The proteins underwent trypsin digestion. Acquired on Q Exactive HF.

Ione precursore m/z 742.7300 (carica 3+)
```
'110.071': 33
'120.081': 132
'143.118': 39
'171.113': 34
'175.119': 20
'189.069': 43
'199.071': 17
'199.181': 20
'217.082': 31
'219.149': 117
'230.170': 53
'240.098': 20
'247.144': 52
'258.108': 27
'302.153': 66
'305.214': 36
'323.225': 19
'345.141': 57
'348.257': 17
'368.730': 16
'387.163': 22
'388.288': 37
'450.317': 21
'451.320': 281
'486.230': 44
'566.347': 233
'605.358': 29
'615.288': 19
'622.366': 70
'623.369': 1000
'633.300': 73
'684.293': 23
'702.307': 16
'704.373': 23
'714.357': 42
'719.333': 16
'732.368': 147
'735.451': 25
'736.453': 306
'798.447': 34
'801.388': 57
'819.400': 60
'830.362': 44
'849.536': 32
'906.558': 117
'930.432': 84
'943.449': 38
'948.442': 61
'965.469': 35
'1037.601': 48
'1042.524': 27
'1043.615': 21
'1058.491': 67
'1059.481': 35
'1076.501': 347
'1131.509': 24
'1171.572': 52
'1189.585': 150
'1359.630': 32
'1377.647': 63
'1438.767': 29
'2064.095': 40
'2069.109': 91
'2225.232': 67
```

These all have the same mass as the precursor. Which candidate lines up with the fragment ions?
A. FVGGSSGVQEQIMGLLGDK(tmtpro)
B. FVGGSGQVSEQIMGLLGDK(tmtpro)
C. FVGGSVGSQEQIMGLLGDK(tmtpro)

Candidate B, FVGGSGQVSEQIMGLLGDK(tmtpro). Tally of matched b and y ions: 14 for A, 16 for B and 14 for C.

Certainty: 99%
Peak identities: 623.37 [y3], 1076.50 [b11], 736.45 [y4], 451.32 [y1], 566.35 [y2], 1189.59 [b12], 732.37 [b8], 120.08 [Imm-F], 906.56 [y6], 219.15 [a2], 930.43 [b10-H2O], 633.30 [b7], 1058.49 [b11-H2O], 302.15 [int IMG], 1377.65 [b14], 948.44 [b10], 819.40 [b9], 801.39 [b9-H2O], 345.14 [int SEQ], 1171.57 [b12-H2O], 247.14 [b2], 1037.60 [y7], 189.07 [int MG], 714.36 [b8-H2O], 143.12 [int GL-CO], 305.21 [cleaved tag], 1059.48 [b11-NH3], 171.11 [int GL], 1359.63 [b14-H2O], 849.54 [y5], 217.08 [int SE], 605.36 [y3-H2O], 258.11 [int EQ], 704.37 [a8], 240.10 [int EQ-H2O], 615.29 [b7-H2O], 199.07 [int SE-H2O], 368.73 [y4(2+)]